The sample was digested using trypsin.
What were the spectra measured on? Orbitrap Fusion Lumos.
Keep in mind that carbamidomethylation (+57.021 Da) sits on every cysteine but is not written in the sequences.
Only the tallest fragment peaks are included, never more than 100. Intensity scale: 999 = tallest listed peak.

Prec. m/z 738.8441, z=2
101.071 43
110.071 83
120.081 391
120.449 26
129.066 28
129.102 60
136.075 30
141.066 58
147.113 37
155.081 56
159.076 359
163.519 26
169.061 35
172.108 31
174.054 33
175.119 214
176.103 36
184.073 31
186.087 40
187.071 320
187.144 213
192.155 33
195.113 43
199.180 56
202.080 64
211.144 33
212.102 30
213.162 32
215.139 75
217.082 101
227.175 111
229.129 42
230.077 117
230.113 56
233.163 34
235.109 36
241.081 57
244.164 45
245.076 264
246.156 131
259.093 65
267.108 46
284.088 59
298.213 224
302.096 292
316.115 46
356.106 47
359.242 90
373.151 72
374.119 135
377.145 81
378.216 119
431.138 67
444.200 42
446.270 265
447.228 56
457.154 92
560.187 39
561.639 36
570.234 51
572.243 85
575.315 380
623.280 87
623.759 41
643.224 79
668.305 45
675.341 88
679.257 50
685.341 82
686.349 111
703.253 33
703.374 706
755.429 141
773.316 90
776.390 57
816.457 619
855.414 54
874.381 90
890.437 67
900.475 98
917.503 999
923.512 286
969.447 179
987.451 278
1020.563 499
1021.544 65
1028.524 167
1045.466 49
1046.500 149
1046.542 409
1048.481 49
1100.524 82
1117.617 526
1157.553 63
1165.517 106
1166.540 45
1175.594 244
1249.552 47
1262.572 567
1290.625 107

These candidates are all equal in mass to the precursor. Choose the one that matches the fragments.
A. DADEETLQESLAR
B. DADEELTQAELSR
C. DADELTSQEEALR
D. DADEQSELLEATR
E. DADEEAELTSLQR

Option A: DADEETLQESLAR.

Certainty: 99%
Ions assigned: 101.071 = Imm-Q, 159.076 = a2+, 169.061 = b2-H2O+, 175.119 = y1+, 187.071 = b2+, 187.144 = internal TL-CO, 215.139 = internal TL, 217.082 = internal ES, 229.129 = y2-NH3+, 241.081 = internal EE-H2O, 245.076 = internal DE, 246.156 = y2+, 259.093 = internal EE, 284.088 = b3-H2O+, 302.096 = b3+, 316.115 = internal ADE, 356.106 = internal DEE-H2O, 359.242 = y3+, 374.119 = internal DEE, 431.138 = b4+, 446.270 = y4+, 560.187 = b5+, 575.315 = y5+, 643.224 = b6-H2O+, 686.349 = y6-NH3+, 703.374 = y6+, 816.457 = y7+, 900.475 = y8-NH3+, 917.503 = y8+, 1028.524 = y9-H2O+, 1046.542 = y9+, 1175.594 = y10+, 1290.625 = y11+